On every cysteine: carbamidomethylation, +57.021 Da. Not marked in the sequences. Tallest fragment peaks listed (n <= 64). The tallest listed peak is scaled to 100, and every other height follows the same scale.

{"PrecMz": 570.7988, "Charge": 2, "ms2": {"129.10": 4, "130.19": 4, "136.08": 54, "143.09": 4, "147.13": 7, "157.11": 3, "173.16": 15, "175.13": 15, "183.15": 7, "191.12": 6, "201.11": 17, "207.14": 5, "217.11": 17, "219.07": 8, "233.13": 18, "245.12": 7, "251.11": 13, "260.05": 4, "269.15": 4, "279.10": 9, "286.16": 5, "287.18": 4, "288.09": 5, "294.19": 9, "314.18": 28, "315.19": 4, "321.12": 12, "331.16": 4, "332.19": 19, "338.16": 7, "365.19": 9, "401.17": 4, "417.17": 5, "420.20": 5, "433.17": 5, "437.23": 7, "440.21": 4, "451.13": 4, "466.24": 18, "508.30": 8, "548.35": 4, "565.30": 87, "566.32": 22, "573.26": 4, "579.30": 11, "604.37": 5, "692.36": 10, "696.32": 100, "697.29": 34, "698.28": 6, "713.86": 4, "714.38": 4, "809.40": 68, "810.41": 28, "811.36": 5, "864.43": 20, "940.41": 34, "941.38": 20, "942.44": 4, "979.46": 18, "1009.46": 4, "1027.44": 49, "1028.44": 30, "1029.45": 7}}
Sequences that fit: {"ISMLMGAVYR": "99%"}
Modifications: none | Calculated mass: 1139.5831 Da | Precursor error: -0.1 ppm | Share of listed intensity explained: 70% | Cleavages seen: 9 of 9 | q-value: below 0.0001 | Source protein: Stress protein (Tery_5053, Q10UW4) | Residues: 164-173 | Species: Trichodesmium erythraeum | Observed mass: 1139.583 Da | Order not shown by the fragments: none
Peak labels: 136.08 immonium Y, 157.11 y1-H2O+, 173.16 a2+, 175.13 y1+, 183.15 b2-H2O+, 201.11 b2+, 314.18 b3-H2O+, 321.12 y2-NH3+, 332.19 b3+, 338.16 y2+, 417.17 a4+, 420.20 y3-NH3+, 437.23 y3+, 508.30 y4+, 565.30 y5+, 566.32 y5+ M+1, 696.32 y6+, 697.29 y6+ M+1, 809.40 y7+, 810.41 y7+ M+1, 940.41 y8+, 941.38 y8+ M+1, 1009.46 y9-H2O+, 1027.44 y9+, 1028.44 y9+ M+1

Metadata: The sample was taken from Trichodesmium erythraeum IMS101. Trichodesmium erythraeum IMS101 was grown under replete, iron-limited, phosphorus-limited and Fe/P co-limited conditions. Cell lines had been selected under 380 or 750 ppm CO2 for about 7 years. The study compares label-free proteomes across nutrient and CO2 treatments with three biological replicates each. Sample details: strain: IMS101. Cleavage enzyme: trypsin. The instrument was Orbitrap Fusion. Expect fragment mass errors of up to 0.5 m/z.